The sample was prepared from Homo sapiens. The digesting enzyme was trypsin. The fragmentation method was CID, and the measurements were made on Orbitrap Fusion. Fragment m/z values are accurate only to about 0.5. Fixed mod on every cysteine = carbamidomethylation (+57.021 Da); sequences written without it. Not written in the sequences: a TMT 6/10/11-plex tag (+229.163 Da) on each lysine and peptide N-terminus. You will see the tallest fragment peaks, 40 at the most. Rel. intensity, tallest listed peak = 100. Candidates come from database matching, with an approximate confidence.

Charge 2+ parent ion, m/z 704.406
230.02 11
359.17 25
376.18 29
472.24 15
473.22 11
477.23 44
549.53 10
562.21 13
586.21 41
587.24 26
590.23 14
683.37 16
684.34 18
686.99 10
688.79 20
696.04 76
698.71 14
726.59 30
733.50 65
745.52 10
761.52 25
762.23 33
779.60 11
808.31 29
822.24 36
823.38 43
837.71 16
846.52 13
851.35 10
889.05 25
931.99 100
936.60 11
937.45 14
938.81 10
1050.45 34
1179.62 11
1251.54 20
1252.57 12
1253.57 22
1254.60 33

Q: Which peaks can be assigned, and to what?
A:
376.18,y1
562.21,y2
822.24,y4
936.60,y5
359.17,b1
472.24,b2
586.21,b3
683.37,b4
846.52,b5

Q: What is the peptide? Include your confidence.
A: {"ELNPYWK": 0.99}

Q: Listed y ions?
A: y1, y2, y4 and y5.

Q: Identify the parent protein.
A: CWF19-like protein 2 (CWF19L2, Q2TBE0), residues 197 to 203.